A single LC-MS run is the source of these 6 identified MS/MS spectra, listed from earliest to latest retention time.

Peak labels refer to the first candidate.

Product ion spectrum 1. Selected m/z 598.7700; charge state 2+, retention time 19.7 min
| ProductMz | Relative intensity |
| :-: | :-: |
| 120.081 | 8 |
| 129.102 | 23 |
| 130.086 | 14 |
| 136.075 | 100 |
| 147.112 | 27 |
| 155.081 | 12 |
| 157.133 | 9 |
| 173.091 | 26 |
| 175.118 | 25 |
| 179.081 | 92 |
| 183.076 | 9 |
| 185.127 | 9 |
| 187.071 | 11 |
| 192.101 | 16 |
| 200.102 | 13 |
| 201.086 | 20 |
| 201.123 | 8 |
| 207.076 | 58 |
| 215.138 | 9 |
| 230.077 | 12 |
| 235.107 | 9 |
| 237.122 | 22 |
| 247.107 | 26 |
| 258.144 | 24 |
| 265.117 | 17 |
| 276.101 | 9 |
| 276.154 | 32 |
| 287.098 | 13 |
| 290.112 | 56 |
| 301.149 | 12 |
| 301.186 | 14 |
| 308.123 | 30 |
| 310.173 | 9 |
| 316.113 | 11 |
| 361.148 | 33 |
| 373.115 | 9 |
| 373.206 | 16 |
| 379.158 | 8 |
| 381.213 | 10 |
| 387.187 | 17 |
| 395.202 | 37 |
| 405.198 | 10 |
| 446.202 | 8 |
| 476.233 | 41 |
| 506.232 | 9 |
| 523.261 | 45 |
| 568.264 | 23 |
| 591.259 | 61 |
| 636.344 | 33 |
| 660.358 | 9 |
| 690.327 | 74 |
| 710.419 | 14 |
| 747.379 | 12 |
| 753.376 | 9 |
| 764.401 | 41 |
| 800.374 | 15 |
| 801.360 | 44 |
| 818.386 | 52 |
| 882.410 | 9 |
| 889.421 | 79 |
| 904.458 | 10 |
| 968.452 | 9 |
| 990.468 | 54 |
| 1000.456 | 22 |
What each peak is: y1 +K = 147.112; y2 +E = 276.154; y3 +E = 405.198; y4 +A = 476.233; y5 +D = 591.259; y6 +V = 690.327; y7 +Q = 818.386; y8 +A = 889.421; y9 +T = 990.468; b1 +[Carbamyl]-Y = 207.076; b2 +T = 308.123; b3 +A = 379.158; y1-H2O = 129.102; y1-NH3 = 130.086; y2-H2O = 258.144; y3-H2O = 387.187; y7-H2O = 800.374; y7-NH3 = 801.360; b2-H2O = 290.112; b3-H2O = 361.148; a1 = 179.081; internal-TA-H2O = 155.081; internal-TA = 173.091; internal-AE-H2O = 183.076; internal-DA = 187.071; internal-AQ = 200.102; internal-AE = 201.086; internal-TAQ = 301.149; internal-DAE = 316.113; imm. Y = 136.075
Hits: {"[Carbamyl]-YTAQVDAEEK": "99%"}

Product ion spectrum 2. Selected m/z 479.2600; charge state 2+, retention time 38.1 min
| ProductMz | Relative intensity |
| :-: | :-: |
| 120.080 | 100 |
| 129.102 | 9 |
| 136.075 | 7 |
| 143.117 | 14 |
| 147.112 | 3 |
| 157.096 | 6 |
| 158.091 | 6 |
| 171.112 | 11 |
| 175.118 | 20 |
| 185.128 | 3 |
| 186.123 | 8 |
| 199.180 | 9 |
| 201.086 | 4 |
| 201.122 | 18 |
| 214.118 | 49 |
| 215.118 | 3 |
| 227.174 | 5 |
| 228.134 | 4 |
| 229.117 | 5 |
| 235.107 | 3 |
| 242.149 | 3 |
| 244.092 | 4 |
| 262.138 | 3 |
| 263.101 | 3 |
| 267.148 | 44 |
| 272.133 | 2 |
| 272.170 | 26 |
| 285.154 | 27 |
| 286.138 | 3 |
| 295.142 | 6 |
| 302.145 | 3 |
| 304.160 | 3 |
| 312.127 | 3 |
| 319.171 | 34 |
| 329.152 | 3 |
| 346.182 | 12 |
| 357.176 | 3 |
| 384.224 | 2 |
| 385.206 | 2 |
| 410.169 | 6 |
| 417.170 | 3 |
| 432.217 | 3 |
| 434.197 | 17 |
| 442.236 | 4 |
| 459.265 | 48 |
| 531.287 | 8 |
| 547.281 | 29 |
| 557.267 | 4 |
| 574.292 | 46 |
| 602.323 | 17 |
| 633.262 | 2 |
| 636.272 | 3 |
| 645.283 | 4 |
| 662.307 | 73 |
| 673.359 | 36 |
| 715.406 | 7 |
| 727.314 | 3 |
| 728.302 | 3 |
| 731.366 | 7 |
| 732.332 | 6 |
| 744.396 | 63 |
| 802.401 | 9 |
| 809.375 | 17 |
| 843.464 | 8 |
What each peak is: y1 +R = 175.118; y3 +GN = 346.182; y4 +L = 459.265; y5 +D = 574.292; y6 +V = 673.359; y7 +A = 744.396; y8 +V = 843.464; b2 +[Carbamyl]-AV = 214.118; b3 +A = 285.154; b4 +V = 384.224; y1-NH3 = 158.091; y2-NH3 = 272.133; y3-NH3 = 329.152; y4-NH3 = 442.236; y5-NH3 = 557.267; a2 = 186.123; internal-VA-CO = 143.117; internal-VA = 171.112; internal-DL-CO = 201.122; internal-DL = 229.117; internal-AVD = 286.138; internal-VAVD = 385.206
Hits: {"[Carbamyl]-AVAVDLGNR": "90%"}
Likely interfering peptide: FFDIDSGR/2 at m/z 478.73, with b2 = 295.142; y3 = 319.171; b3 = 410.169; y4 = 434.197; y5 = 547.281; y6 = 662.307; y7 = 809.375

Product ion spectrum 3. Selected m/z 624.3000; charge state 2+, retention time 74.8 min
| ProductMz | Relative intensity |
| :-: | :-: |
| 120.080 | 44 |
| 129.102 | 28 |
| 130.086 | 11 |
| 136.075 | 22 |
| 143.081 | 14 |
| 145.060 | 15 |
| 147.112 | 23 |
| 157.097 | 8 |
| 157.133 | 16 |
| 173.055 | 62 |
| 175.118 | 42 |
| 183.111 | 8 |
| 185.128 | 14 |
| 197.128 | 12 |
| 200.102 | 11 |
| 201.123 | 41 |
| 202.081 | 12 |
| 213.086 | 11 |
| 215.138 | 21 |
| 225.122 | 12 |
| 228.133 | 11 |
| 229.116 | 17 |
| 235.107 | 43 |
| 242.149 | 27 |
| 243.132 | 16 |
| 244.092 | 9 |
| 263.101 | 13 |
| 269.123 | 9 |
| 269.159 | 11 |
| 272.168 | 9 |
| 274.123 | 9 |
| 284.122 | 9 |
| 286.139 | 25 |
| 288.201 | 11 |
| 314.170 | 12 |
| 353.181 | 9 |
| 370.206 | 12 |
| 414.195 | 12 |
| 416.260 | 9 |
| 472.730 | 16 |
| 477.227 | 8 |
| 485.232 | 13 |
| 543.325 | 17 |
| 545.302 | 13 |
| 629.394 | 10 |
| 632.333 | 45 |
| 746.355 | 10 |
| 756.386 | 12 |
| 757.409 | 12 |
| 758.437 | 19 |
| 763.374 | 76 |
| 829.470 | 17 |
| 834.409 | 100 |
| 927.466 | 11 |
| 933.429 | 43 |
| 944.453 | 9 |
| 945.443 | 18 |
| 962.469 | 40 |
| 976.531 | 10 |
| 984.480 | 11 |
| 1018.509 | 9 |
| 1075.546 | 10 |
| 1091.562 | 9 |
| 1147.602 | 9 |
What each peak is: y1 +R = 175.118; y2 +L = 288.201; y3 +Q = 416.260; y4 +E = 545.302; y5 +S = 632.333; y6 +M = 763.374; y7 +A = 834.409; y8 +Q = 962.469; y9 +L = 1075.546; b1 +[Carbamyl]-E = 173.055; b2 +L = 286.139; b3 +Q = 414.195; b4 +A = 485.232; y8-H2O = 944.453; y8-NH3 = 945.443; y8-H2O++ = 472.730; a1 = 145.060; internal-QA = 200.102; internal-LQ = 242.149
Hits: {"[Carbamyl]-ELQAMSEQLR": "90%"}

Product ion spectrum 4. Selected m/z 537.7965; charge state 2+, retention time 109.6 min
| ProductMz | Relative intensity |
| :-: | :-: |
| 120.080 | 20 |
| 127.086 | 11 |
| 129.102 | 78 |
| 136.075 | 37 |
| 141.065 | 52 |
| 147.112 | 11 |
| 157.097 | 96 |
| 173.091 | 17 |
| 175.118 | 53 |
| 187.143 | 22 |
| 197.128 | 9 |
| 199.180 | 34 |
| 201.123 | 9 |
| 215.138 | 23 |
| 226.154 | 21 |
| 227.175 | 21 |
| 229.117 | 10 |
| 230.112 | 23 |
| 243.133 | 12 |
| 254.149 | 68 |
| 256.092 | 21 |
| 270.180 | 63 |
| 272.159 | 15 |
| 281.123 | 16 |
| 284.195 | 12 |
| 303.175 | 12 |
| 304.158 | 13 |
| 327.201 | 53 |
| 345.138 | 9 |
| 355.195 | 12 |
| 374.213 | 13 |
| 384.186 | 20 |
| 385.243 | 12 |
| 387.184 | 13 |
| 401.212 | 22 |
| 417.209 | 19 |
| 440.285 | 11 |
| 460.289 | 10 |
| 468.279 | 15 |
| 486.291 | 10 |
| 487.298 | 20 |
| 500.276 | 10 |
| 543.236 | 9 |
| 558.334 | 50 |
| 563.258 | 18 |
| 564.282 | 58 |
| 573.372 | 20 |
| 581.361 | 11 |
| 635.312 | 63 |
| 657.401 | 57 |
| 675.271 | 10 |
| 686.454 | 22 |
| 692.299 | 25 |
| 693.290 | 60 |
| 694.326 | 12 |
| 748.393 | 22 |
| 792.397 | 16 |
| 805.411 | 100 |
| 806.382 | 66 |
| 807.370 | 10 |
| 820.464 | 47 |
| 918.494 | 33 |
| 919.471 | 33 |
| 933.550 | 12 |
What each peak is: y1 +R = 175.118; y2 +E = 304.158; y3 +P = 401.212; y5 +AY = 635.312; y6 +L = 748.393; y7 +G = 805.411; y8 +L = 918.494; b1 +[Carbamyl]-L = 157.097; b2 +L = 270.180; b3 +G = 327.201; b4 +L = 440.285; y3-NH3 = 384.186; a1 = 129.102; internal-LGL = 284.195; imm. Y = 136.075
Hits: {"[Carbamyl]-LLGLAYPER": "99%"}

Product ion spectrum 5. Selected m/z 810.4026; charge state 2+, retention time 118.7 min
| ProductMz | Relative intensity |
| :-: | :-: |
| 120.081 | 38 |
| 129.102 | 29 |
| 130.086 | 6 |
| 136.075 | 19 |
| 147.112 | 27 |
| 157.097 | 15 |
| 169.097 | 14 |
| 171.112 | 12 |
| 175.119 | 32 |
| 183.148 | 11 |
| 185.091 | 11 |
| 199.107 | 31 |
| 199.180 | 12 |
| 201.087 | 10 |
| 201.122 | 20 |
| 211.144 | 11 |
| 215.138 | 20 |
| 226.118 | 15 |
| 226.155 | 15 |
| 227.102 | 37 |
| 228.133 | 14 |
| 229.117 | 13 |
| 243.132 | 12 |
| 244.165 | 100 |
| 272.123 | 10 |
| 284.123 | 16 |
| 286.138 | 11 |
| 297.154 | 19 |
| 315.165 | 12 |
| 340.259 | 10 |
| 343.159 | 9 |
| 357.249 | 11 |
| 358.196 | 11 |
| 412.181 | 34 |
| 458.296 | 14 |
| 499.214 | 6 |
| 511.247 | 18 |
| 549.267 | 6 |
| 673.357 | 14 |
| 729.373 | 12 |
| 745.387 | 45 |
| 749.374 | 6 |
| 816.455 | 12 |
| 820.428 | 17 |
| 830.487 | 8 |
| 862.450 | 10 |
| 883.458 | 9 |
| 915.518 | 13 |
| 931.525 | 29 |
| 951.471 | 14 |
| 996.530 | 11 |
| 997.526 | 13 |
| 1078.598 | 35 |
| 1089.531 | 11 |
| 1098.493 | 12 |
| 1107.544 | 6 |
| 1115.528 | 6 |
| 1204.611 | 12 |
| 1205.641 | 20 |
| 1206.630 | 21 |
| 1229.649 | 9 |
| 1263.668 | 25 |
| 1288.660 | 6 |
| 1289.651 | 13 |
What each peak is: y1 +K = 147.112; y2 +P = 244.165; y3 +L = 357.249; y4 +T = 458.296; y8 = 931.525; y9 +F = 1078.598; y11 +GQ = 1263.668; y13++ +PE = 745.387; y1-H2O = 129.102; y1-NH3 = 130.086; y2-H2O = 226.155; internal-PEG = 284.123; internal-PEGQ = 412.181; imm. F = 120.081
Hits: {"[Carbamyl]-SPEGQFTQLMTLPK": "99%"}

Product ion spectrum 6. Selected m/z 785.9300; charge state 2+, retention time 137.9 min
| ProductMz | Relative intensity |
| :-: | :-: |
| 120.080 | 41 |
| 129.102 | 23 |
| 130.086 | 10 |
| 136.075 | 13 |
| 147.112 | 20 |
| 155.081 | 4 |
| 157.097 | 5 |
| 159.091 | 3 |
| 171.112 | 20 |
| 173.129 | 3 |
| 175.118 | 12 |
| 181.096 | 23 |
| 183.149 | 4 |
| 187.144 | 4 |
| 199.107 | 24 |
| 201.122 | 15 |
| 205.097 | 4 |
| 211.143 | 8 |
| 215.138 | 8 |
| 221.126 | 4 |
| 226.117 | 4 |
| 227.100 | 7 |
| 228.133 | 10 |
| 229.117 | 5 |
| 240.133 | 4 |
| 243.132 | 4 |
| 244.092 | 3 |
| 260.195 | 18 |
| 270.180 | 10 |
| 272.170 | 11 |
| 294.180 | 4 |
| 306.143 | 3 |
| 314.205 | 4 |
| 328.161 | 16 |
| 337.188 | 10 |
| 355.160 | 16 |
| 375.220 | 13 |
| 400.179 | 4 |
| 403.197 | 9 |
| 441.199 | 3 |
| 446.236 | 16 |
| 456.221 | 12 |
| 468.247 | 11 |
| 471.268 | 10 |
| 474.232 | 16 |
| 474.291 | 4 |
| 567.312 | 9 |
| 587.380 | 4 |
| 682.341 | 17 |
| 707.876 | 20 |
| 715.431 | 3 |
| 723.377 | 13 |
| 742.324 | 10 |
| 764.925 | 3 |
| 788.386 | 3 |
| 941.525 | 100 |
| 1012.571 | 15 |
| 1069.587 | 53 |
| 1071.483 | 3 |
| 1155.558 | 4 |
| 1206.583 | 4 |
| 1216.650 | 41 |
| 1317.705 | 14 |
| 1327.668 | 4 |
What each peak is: y1 +K = 147.112; y2 +L = 260.195; y3 +D = 375.220; y4 +V = 474.291; y5 +L = 587.380; y6 +Q = 715.431; y8 +PE = 941.525; y8++ = 471.268; y9 +A = 1012.571; y10 +G = 1069.587; y11 +F = 1216.650; y12 +T = 1317.705; y13++ +P = 707.876; b1 +[Carbamyl]-L = 157.097; y1-NH3 = 130.086; b3-H2O = 337.188; a1 = 129.102; internal-PT-CO = 171.112; internal-PT-H2O = 181.096; internal-PT = 199.107; internal-DL-CO = 201.122; internal-FG = 205.097; internal-GAP = 226.117; internal-PE = 227.100; internal-DL = 229.117; internal-TFG = 306.143; internal-PEQ = 355.160; internal-PTFG = 403.197; internal-PEQL = 468.247; internal-PTFGA = 474.232; internal-PEQLV = 567.312; internal-PEQLVD = 682.341; imm. F = 120.080
Hits: {"[Carbamyl]-LPTFGAPEQLVDLK": "90%"}

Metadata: Organism: Homo sapiens. Experimental condition: run type: fraction series; strain: HEK293; material: cells; dose: 1 mg peptide; fraction: 01. enzyme=trypsin. Precursor fragmentation: HCD.